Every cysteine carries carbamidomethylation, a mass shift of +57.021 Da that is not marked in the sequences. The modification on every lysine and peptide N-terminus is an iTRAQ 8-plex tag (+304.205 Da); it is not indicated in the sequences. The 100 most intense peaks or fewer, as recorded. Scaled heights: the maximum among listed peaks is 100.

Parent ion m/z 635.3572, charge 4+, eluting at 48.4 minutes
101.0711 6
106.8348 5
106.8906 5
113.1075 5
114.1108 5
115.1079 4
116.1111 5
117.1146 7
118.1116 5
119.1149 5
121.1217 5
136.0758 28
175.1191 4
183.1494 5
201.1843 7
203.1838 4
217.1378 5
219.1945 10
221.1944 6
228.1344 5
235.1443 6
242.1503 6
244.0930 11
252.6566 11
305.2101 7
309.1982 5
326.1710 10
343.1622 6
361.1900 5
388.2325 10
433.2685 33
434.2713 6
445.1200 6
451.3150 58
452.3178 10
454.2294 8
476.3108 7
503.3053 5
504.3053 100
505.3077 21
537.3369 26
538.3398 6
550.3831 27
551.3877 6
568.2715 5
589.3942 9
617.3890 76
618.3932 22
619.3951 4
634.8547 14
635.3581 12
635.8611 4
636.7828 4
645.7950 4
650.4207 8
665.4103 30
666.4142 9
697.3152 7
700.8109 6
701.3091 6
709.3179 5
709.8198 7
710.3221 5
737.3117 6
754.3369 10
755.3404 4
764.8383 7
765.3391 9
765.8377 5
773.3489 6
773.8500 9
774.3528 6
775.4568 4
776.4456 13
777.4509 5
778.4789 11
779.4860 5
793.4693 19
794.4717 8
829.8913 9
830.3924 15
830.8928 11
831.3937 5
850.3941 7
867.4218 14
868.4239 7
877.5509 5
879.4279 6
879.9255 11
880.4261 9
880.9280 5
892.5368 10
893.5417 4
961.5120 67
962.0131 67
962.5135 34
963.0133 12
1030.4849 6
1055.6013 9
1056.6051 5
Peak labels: imm. Q (101.0711) | reporter (113.1075) | reporter (114.1108) | reporter (115.1079) | reporter (116.1111) | reporter (117.1146) | reporter (118.1116) | reporter (119.1149) | reporter (121.1217) | imm. Y (136.0758) | VQ internal (228.1344) | DQ internal (244.0930) | tag ion (305.2101) | PLD internal (326.1710) | VQD internal (343.1622) | y4-H2O^2+ (388.2325) | b1 (433.2685) | b1 iso1 (434.2713) | y1 (451.3150) | y1 iso1 (452.3178) | PLDQ internal (454.2294) | a2 (476.3108) | b2 (504.3053) | b2 iso1 (505.3077) | y2 (550.3831) | y2 iso1 (551.3877) | PLDQN internal (568.2715) | a3 (589.3942) | b3 (617.3890) | b3 iso1 (618.3932) | b3 iso2 (619.3951) | prec^4+ (635.3581) | y3 (665.4103) | y3 iso1 (666.4142) | PLDQNE internal (697.3152) | y4-H2O (775.4568) | y4-NH3 (776.4456) | y4-NH3 iso1 (777.4509) | y4 (793.4693) | y4 iso1 (794.4717) | y5 (892.5368) | y5 iso1 (893.5417) | y14^2+ (961.5120) | y14^2+ iso1 (962.0131) | y14^2+ iso2 (962.5135) | y14^2+ iso3 (963.0133) | y6 (1055.6013) | y6 iso1 (1056.6051)
Leading candidate: QAIPLDQNEGIYVQDVK (0.99)
PTMs: only the fixed ones
Chemical formula: C99[13C]14H184N28[15N]2O35
Calculated mass: 2537.3951 Da
Error: +1.8 ppm
Share of listed intensity explained: 69%
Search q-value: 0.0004
Precursor neutral mass: 2537.400 Da
Residues whose order the peaks leave open: P4-I11

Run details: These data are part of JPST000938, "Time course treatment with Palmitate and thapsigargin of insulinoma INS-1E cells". Source species: Rattus rattus. Conditions of this sample: material: INS-1E insulinoma cells; strain: INS-1E. Digestion enzyme: trypsin. Instrument used: LTQ Orbitrap Velos. Fragmentation used: HCD.